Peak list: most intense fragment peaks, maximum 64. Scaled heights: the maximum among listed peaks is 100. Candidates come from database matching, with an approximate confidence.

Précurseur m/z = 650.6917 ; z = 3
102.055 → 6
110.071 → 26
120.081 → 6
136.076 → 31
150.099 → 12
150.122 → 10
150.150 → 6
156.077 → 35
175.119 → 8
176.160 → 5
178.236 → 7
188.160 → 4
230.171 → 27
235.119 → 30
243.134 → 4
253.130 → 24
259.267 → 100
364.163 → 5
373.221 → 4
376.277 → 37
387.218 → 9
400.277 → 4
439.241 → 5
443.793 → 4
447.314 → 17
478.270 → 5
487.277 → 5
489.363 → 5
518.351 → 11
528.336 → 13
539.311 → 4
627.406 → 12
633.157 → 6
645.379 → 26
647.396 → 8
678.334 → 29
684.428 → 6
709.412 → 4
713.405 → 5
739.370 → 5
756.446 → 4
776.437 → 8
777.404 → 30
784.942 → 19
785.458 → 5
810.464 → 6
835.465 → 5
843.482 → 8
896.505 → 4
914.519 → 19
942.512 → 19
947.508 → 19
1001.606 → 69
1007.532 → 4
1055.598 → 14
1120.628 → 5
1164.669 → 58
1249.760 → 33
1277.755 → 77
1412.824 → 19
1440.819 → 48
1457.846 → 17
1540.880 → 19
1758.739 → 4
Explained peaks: 102.055 [immonium E] | 110.071 [immonium H] | 136.076 [immonium Y] | 156.077 [y(1)+] | 230.171 [cleaved tag] | 235.119 [y(2)-H2O+] | 253.130 [y(2)+] | 364.163 [y(3)-H2O+] | 443.793 [b(4)++] | 784.942 [b(9)++] | 1001.606 [b(5)+] | 1164.669 [b(6)+] | 1249.760 [a(7)+] | 1277.755 [b(7)+] | 1412.824 [a(8)+] | 1440.819 [b(8)+]
Assignment: [+229.1629]-EGLK[+229.1629]DYLYQEPH 90%
PTMs: a TMT 6/10/11-plex tag on the N-terminus and a TMT 6/10/11-plex tag on K4
Molecular formula: C84[13C]8H138N18[15N]2O26
Calculated monoisotopic mass: 1949.0300 Da
Mass error: +11.9 ppm
Explained intensity: 47%
Bonds covered: 8 of 11
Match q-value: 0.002
Measured neutral mass: 1949.053 Da
Cleavage: one end was not made by the enzyme
Stretches of unproven order: E1-K4

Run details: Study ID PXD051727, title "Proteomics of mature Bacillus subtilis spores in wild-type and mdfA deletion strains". Sample: Bacillus subtilis PY79. The sample: strain: PY79; material: mature spores; extract: high pH reversed-phase peptide fraction; fraction: 3. The digest was prepared with trypsin. MS instrument: Orbitrap Fusion.